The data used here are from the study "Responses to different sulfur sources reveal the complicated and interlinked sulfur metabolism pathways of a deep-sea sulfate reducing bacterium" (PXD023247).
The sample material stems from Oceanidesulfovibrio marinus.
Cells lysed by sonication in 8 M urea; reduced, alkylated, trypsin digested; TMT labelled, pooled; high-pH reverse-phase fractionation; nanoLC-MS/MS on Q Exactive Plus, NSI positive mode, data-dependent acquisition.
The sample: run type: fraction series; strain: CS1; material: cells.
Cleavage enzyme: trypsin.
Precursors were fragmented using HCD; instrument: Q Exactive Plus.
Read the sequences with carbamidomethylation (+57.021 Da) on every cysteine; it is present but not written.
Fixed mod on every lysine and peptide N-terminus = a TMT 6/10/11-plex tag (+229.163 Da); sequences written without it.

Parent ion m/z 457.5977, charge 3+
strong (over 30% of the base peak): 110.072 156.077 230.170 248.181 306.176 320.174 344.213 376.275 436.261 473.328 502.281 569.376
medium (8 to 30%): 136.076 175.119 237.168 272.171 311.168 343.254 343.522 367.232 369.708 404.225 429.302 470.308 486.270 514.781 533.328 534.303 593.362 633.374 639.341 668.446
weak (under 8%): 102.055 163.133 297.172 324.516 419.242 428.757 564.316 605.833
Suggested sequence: QGSHVVLM(ox)VR - near certain
Modifications: oxidation on M8 | Formula: C56[13C]4H104N17[15N]O16S | Error: +0.7 ppm | Share of listed intensity explained: 47% | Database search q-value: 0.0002 | Source protein: Anti-sigma factor antagonist (DQK91_04905, A0A6P1ZNU3) | Residues: 10-19 | Taxon: Oceanidesulfovibrio marinus | Order taken from the database: Q1-S3, L7-V9
Explained peaks: H immonium at 110.072, b4^2 at 320.174, cleaved tag at 230.170, parent-CH4SO^3 at 436.261, y5-CH4SO at 569.376, b3 at 502.281, y1 at 175.119, b4 at 639.341, y4-CH4SO at 470.308, y5 at 633.374, b5^2 at 369.708, y6-CH4SO at 668.446, b4-H2O^2 at 311.168, y4 at 534.303, b6^2 at 419.242